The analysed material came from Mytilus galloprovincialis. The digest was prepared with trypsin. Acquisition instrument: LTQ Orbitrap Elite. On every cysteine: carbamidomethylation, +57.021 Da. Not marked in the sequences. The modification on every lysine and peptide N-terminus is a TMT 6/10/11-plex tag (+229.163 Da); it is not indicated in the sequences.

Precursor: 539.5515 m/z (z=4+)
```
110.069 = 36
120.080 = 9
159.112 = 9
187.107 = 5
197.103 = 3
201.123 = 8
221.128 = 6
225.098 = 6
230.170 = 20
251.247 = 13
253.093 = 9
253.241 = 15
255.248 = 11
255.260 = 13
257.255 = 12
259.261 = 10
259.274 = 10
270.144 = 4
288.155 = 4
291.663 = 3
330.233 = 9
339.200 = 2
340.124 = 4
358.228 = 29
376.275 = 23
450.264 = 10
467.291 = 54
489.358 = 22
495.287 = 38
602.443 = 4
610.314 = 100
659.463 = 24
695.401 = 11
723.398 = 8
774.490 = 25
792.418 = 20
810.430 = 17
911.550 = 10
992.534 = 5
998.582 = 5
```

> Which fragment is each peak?
y1 = 376.28, y2 = 489.36, y3 = 602.44, y4 = 659.46, y4^2+ = 330.23, y5 = 774.49, y6 = 911.55, y7 = 998.58, b1 = 358.23, b2 = 495.29, b3 = 610.31, b4 = 723.40, b5 = 810.43, b5-H2O = 792.42, b7-H2O = 992.53, a2 = 467.29, a4 = 695.40, internal-SV-CO = 159.11, internal-SV = 187.11, internal-SH-CO = 197.10, internal-IS = 201.12, internal-SH = 225.10, internal-HD = 253.09, internal-SVT-H2O = 270.14, internal-SVT = 288.16, internal-SHD = 340.12, imm(H) = 110.07, imm(F) = 120.08, whole tag = 230.17

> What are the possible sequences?
QHDISVTFSHDGLLK
Probability correct: 99%

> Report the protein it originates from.
Vitellinogen open beta-sheet domain-containing protein (MGAL_10B011716, A0A8B6HL13), residues 2307 to 2321 (shared; other genes: 2).

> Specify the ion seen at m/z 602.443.
The ion observed at m/z 602.443 is y3. It represents the last 3 residues (LLK), charge 1+.

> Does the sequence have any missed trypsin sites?
None present.

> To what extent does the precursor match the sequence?
Calc. m/z 539.5533, error -3.2 ppm.